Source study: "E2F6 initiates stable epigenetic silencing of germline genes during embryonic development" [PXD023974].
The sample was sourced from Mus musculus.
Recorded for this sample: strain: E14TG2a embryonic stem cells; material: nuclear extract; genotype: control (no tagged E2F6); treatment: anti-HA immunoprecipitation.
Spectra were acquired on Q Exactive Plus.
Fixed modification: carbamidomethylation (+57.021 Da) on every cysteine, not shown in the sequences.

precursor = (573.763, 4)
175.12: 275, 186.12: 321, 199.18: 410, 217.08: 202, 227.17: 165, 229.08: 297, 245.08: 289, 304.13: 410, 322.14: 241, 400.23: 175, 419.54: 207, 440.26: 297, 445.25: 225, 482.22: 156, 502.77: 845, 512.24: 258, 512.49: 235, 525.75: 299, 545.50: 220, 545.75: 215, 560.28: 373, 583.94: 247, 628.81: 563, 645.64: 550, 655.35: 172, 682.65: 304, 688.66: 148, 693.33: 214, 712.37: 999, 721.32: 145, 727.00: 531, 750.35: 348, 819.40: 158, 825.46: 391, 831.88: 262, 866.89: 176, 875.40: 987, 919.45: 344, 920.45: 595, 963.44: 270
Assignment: [Acetyl]-ADEGKSYNEHDDRVSFPQR
Probability correct: 0.99
Also possible: nothing close
Modifications: acetylation on the N-terminus; Chemical formula: C96H142N30O36; Intensity explained: 57%; From protein: Nuclear RNA export factor 1 (Nxf1, Q99JX7); Position in protein: 2-20; Species: Mus musculus
Ion assignments: y14^2 = 875.40, y8^2 = 502.77, y10^2 = 628.81, y16^3 = 645.64, y18^3 = 727.00, y9^2 = 560.28, y12^2 = 750.35, int. GK = 186.12, b2 = 229.08, int. DE = 245.08, y1 = 175.12, y13^2 = 831.88, y14^3 = 583.94, y7^2 = 445.25, y18^4 = 545.50, y18^4 M+1 = 545.75, y11^2 = 693.33, y10^3 = 419.54, int. DE-28 = 217.08, y14-17^2 = 866.89, y3 = 400.23, y17^3 = 688.66